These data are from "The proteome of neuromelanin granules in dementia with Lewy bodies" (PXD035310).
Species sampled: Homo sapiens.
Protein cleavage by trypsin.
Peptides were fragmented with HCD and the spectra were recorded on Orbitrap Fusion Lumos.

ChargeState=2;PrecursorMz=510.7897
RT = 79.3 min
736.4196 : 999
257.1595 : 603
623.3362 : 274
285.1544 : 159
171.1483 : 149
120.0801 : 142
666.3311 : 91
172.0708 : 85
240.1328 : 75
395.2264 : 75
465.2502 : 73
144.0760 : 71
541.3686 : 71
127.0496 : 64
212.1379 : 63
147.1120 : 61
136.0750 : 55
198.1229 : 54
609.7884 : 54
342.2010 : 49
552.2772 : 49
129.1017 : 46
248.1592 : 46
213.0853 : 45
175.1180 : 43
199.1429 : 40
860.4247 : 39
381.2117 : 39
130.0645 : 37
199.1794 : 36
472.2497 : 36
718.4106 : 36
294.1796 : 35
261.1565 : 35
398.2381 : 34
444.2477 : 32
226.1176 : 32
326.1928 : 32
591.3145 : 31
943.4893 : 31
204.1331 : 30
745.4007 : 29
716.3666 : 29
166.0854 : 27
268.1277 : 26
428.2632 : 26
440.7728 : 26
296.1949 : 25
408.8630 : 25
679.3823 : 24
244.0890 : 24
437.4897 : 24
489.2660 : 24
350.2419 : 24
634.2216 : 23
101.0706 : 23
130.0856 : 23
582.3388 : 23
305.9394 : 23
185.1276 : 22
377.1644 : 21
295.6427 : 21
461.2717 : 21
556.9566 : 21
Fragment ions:
- imm F, 120.0801
- y1-H2O, 129.1017
- y1-NH3, 130.0856
- a1, 144.0760
- y1, 147.1120
- b1, 172.0708
- y2, 248.1592
- a2, 257.1595
- b2-NH3, 268.1277
- b2, 285.1544
- internal LID, 342.2010
- b3-NH3, 381.2117
- y3, 395.2264
- b3, 398.2381
- internal LIDF, 489.2660
- y5, 623.3362
- y6-H2O, 718.4106
- y6, 736.4196
Assignment: (cam)-NILIDFTK (medium, 80%)